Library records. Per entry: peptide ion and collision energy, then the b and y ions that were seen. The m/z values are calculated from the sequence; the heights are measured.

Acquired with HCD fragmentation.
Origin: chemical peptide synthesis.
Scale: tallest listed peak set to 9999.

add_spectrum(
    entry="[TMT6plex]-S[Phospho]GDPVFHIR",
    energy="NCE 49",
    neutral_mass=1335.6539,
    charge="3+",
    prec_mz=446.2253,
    x=np.array([175.119, 213.135, 288.203, 397.169, 425.262, 454.190, 569.217, 572.330, 666.270, 671.399]),
    rel_int=np.array([9999, 1200, 4299, 1400, 3401, 500, 7797, 4099, 300, 1000]),
    ann=["y1", "y3 2+", "y2", "b1", "y3", "b2", "b3", "y4", "b4", "y5"]
)

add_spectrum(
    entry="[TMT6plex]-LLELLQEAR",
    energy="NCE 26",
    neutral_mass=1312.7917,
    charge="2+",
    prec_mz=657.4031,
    x=np.array([175.119, 246.156, 343.254, 375.199, 456.338, 503.257, 585.381, 616.341, 698.465, 729.425, 811.549, 858.468, 939.608, 971.552, 1068.650, 1139.687]),
    rel_int=np.array([2099, 9999, 3100, 300, 1500, 400, 2600, 700, 1500, 2099, 1899, 1500, 1400, 3300, 7299, 1400]),
    ann=["y1", "y2", "b1", "y3", "b2", "y4", "b3", "y5", "b4", "y6", "b5", "y7", "b6", "y8", "b7", "b8"]
)

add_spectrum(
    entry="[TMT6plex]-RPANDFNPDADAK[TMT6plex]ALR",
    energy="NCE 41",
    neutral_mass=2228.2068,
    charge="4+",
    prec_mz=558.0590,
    x=np.array([175.119, 193.639, 242.166, 277.684, 288.203, 334.706, 358.753, 359.240, 386.271, 392.219, 394.271, 395.898, 451.785, 465.753, 487.303, 522.775, 544.817, 554.361, 571.301, 593.343, 624.332, 628.815, 648.011, 650.365, 668.404, 685.706, 721.847, 723.899, 781.412, 783.431, 787.535, 902.562, 930.500, 973.599, 1044.542, 1088.626, 1185.679]),
    rel_int=np.array([6298, 700, 200, 1200, 600, 1000, 300, 700, 1300, 8598, 9999, 500, 600, 1100, 8700, 3401, 2099, 300, 300, 6601, 500, 1899, 300, 1200, 300, 300, 900, 1300, 2099, 900, 500, 300, 300, 400, 500, 200, 500]),
    ann=["y1", "b1 2+", "b2 2+", "b3 2+", "y2", "b4 2+", "y4 2+", "y3", "b1", "b5 2+", "y5 2+", "y9 3+", "y6 2+", "b6 2+", "y7 2+", "b7 2+", "y8 2+", "b3", "b8 2+", "y9 2+", "b13 3+", "b9 2+", "b14 3+", "y10 2+", "b4", "b15 3+", "b11 2+", "y11 2+", "y12 2+", "b5", "y5", "y6", "b6", "y7", "b7", "y8", "y9"]
)

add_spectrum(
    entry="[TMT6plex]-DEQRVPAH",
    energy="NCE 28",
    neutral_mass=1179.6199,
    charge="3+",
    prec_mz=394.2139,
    x=np.array([156.077, 227.114, 324.167, 345.197, 354.201, 379.703, 418.722, 423.235, 429.238, 474.240, 477.764, 513.282, 602.298]),
    rel_int=np.array([7797, 400, 700, 1200, 1600, 1500, 400, 300, 800, 1999, 1600, 9999, 200]),
    ann=["y1", "y2", "y3", "b1", "y6 2+", "b4 2+", "y7 2+", "y4", "b5 2+", "b2", "b6 2+", "b7 2+", "b3"]
)

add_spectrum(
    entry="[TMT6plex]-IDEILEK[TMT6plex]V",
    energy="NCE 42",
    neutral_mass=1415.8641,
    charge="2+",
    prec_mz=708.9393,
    x=np.array([343.254, 458.281, 475.344, 587.324, 604.387, 650.400, 700.408, 717.471, 813.492, 830.555, 942.535, 959.597, 1074.624]),
    rel_int=np.array([3401, 8998, 3899, 9999, 3100, 1300, 6401, 3798, 4499, 1899, 2800, 2700, 1700]),
    ann=["b1", "b2", "y2", "b3", "y3", "b7 2+", "b4", "y4", "b5", "y5", "b6", "y6", "y7"]
)

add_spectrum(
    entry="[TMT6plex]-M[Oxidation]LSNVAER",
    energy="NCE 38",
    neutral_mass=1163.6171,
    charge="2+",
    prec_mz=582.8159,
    x=np.array([175.119, 304.162, 375.199, 377.206, 474.267, 490.290, 577.322, 588.310, 675.342, 691.365, 788.426, 790.433, 861.470, 990.513]),
    rel_int=np.array([9999, 500, 500, 800, 400, 400, 200, 1200, 1300, 1000, 1500, 600, 200, 200]),
    ann=["y1", "y2", "y3", "b1", "y4", "b2", "b3", "y5", "y6", "b4", "y7", "b5", "b6", "b7"]
)

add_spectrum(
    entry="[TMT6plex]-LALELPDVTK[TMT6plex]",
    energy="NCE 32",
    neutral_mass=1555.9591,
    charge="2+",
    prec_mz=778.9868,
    x=np.array([343.254, 376.276, 394.739, 414.291, 477.323, 527.375, 576.392, 656.418, 691.419, 769.502, 788.472, 866.555, 901.556, 981.582, 1030.598, 1080.650, 1143.682, 1181.698, 1214.719]),
    rel_int=np.array([3798, 1899, 100, 3798, 1800, 3000, 4599, 7797, 500, 7201, 9999, 100, 2800, 2199, 1800, 600, 1400, 300, 1999]),
    ann=["b1", "y1", "y5 2+", "b2", "y2", "b3", "y3", "b4", "y4", "b5", "y5", "b6", "y6", "b7", "y7", "b8", "y8", "b9", "y9"]
)

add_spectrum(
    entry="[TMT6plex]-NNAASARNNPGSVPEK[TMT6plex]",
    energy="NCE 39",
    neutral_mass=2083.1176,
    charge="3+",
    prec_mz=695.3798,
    x=np.array([301.689, 344.213, 351.223, 376.276, 457.754, 458.256, 471.777, 505.318, 514.775, 529.293, 571.797, 600.330, 602.371, 620.323, 648.834, 663.870, 687.362, 692.350, 699.389, 701.440, 741.884, 742.905, 758.399, 778.423, 788.472, 790.411, 813.942, 845.493, 854.932, 870.963, 914.501, 942.546, 1028.543, 1056.589, 1142.586, 1170.632, 1482.761]),
    rel_int=np.array([1500, 1400, 100, 2800, 1200, 1300, 500, 600, 500, 1000, 1600, 1200, 9999, 200, 500, 100, 1000, 3000, 300, 900, 1899, 1000, 600, 700, 600, 200, 900, 500, 900, 1100, 100, 1200, 100, 200, 200, 200, 300]),
    ann=["y3 2+", "b1", "y4 2+", "y1", "b7 2+", "b2", "y7 2+", "y2", "b8 2+", "b3", "b9 2+", "b4", "y3", "b10 2+", "b11 2+", "y10 2+", "b5", "b12 2+", "y11 2+", "y4", "b13 2+", "y12 2+", "b6", "y13 2+", "y5", "b14 2+", "y14 2+", "y6", "b15 2+", "y15 2+", "b7", "y7", "b8", "y8", "b9", "y9", "b13"]
)